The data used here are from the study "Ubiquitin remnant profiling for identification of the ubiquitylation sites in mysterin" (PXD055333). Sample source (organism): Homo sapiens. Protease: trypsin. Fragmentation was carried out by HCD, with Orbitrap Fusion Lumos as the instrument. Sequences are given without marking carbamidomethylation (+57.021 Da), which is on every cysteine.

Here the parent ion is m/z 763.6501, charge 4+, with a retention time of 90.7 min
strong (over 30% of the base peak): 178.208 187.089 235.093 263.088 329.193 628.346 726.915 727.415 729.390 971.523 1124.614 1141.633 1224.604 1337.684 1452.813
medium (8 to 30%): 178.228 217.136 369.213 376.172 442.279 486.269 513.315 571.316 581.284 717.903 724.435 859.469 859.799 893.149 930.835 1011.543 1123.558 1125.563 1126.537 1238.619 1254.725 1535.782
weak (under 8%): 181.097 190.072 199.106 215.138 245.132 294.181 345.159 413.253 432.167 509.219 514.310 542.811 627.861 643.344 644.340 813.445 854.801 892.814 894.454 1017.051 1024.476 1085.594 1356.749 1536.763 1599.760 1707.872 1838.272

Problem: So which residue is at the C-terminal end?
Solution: Arginine [R].

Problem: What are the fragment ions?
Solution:
- y(3) +PGR, 329.193
- y(4) +I, 442.279
- y(5) +A, 513.315
- y(6) +D, 628.346
- y(7) +T, 729.390
- y(8) +K[+114.0429], 971.523
- y(8)^2+, 486.269
- y(9)^2+ +L, 542.811
- y(10) +G, 1141.633
- y(10)^2+, 571.316
- y(11) +L, 1254.725
- y(11)^2+, 627.861
- y(13) +PT, 1452.813
- y(13)^2+, 726.915
- y(18)^2+, 1017.051
- y(24)^3+, 892.814
- b(2) +MM, 263.088
- b(3) +I, 376.172
- b(14), 1599.760
- y(10)-NH3, 1124.614
- y(13)-H2O^2+, 717.903
- a(2), 235.093
- internal-PT-H2O, 181.097
- internal-PT, 199.106
- internal-IT, 215.138
- internal-MI-CO, 217.136
- internal-MI, 245.132
- internal-SWA, 345.159
- internal-AVPT, 369.213
- internal-GLK[+114.0429], 413.253
- internal-PTLGLK[+114.0429], 724.435
- y(13)^2+ iso1, 727.415

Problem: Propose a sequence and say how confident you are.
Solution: MMITSQDVLHSWAVPTLGLK[+114.0429]TDAIPGR (99%)

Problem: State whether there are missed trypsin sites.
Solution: The peptide contains none.

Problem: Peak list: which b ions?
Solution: b2, b3 and b14.

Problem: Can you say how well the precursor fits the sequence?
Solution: Error +1.0 ppm vs. calculated m/z 763.6493.

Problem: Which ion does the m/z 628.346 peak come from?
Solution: You are looking at y(6) at m/z 628.346, which corresponds to the last 6 residues (DAIPGR), charge 1+.